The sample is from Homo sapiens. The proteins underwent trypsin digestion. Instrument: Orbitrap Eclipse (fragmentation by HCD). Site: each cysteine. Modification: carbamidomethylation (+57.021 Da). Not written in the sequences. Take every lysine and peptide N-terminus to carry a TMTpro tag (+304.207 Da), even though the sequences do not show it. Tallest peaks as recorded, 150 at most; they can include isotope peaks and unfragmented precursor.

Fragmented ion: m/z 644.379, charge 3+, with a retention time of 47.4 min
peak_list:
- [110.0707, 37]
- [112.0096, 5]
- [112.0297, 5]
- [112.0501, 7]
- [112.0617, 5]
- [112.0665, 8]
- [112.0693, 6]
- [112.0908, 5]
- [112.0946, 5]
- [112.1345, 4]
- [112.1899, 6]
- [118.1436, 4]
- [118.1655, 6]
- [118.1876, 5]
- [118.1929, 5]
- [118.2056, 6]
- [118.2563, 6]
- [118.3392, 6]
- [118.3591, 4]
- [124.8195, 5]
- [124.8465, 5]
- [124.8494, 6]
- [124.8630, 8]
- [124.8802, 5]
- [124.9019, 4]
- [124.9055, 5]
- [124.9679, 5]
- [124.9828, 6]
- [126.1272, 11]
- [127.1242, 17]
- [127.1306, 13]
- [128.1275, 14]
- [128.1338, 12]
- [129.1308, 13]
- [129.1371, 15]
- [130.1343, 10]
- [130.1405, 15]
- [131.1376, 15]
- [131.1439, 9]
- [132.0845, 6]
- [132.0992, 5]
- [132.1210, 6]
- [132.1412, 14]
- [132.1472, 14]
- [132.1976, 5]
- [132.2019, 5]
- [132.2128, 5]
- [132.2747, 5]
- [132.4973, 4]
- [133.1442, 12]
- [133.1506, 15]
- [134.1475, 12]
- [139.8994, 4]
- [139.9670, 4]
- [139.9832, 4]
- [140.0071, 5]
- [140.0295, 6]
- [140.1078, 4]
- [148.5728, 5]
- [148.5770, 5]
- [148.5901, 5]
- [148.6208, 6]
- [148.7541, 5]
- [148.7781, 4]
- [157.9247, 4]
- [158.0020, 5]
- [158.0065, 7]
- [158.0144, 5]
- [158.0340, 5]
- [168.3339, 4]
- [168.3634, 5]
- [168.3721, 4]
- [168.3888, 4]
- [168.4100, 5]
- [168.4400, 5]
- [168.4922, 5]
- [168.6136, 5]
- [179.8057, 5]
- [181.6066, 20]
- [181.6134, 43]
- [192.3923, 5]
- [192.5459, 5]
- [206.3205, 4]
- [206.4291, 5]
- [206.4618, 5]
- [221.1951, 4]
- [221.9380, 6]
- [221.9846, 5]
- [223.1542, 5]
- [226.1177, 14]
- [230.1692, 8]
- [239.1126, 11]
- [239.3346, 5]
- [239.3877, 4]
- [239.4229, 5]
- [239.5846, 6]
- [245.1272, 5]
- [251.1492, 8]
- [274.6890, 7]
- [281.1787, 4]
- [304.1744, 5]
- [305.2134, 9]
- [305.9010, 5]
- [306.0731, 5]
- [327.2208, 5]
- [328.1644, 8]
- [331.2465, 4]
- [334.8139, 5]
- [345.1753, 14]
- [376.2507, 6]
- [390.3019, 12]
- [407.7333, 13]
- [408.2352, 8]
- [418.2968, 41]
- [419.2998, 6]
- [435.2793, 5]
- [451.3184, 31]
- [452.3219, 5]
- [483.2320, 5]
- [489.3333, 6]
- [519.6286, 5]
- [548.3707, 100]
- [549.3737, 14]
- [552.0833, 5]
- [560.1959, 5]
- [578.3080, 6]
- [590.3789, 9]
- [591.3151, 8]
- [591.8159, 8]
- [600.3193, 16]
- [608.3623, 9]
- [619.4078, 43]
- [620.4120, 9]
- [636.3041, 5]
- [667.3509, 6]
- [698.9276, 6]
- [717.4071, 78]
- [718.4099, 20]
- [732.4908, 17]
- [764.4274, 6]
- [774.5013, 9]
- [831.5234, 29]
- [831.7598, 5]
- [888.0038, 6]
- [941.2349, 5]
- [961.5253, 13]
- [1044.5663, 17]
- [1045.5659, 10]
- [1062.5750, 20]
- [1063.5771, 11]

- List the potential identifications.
  LPSDPFTHLAPK
Estimated confidence: 99%

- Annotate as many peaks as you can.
  548.3707  y2
717.4071  b4
619.4078  y3
418.2968  b1
110.0707  imm H
451.3184  y1
718.4099  b4 isotope
1062.5750  b7
732.4908  y4
1044.5663  b7-H2O
127.1242  reporter ion
600.3193  b8++
131.1376  reporter ion
130.1405  reporter ion
129.1371  reporter ion
133.1506  reporter ion
132.1412  reporter ion
132.1472  reporter ion
128.1275  reporter ion
549.3737  y2 isotope
129.1308  reporter ion
127.1306  reporter ion
961.5253  b6
133.1442  reporter ion
134.1475  reporter ion
390.3019  a1
128.1338  reporter ion
1063.5771  b7 isotope
239.1126  int TH
126.1272  reporter ion
1045.5659  b7-H2O isotope
130.1343  reporter ion
131.1439  reporter ion
305.2134  cleaved tag
620.4120  y3 isotope
251.1492  int HL
591.3151  b8-H2O++
591.8159  b8-H2O++ isotope
274.6890  y2++
667.3509  int PFTHLA
419.2998  b1 isotope
245.1272  int PF
435.2793  y5++
223.1542  int HL-CO
452.3219  y1 isotope
483.2320  int PFTH

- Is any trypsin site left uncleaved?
  Missed sites: 0.

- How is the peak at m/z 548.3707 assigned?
  It is y2 at m/z 548.3707: the last 2 residues (PK), charge 1+.

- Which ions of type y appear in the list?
  y1, y2, y3, y4 and y5.